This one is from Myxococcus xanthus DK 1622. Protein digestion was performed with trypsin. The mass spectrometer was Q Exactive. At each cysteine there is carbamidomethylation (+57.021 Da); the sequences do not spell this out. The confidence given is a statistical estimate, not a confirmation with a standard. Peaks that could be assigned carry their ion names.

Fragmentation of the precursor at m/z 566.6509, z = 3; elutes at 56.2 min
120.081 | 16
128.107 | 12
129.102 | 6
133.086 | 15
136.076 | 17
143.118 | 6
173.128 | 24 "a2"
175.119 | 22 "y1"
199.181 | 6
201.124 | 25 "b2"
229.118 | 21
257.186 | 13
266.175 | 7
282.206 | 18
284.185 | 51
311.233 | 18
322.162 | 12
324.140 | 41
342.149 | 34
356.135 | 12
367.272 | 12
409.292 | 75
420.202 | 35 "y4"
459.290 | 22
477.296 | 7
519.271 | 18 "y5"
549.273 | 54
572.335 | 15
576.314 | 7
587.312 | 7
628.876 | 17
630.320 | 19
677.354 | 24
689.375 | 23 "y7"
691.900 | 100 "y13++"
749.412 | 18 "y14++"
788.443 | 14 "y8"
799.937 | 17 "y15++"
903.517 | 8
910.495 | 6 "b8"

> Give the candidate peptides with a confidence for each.
VTDPERLVVGLVGMGR
Match confidence: firm